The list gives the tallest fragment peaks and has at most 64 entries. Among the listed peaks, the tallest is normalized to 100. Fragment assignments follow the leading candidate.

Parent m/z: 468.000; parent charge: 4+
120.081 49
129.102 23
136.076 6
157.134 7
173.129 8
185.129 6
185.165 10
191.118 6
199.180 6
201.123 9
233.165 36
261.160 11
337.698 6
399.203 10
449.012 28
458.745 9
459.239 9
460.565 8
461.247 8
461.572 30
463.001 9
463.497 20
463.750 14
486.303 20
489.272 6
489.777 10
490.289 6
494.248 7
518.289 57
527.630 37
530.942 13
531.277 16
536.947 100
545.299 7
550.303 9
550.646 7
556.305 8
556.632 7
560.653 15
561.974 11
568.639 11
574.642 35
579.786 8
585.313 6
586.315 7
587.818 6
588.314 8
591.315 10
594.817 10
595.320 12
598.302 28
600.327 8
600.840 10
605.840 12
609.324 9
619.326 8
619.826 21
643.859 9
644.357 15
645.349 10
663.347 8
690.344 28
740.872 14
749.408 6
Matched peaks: 120.081 [imm. F], 233.165 [a2+], 261.160 [b2+], 337.698 [b6++], 399.203 [y11+++], 460.565 [y13+++], 463.497 [precursor-H2O++++], 463.750 [precursor-H2O++++ M+1], 486.303 [y4+], 489.777 [y9++], 494.248 [y14+++], 518.289 [y10++], 536.947 [y15+++], 574.642 [y16+++], 598.302 [y11++], 690.344 [y13++], 740.872 [y14++]
Putative IDs:
- FLKTPSC[Carbamidomethyl]GGGQHITIPR (confidence 0.99)
Elemental formula: C82H133N25O23S
Monoisotopic mass: 1867.9727 Da
Explained intensity: 47%
Neutral mass: 1867.971 Da
Stretches of unproven order: P5-S6, G9-I13, T14-R17

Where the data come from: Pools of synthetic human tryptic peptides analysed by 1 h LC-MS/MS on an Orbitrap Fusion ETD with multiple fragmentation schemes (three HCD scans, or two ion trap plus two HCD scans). Sample details: run type: standard. The peptide ions were fragmented by HCD. No biological sample was used; the peptides were synthesised.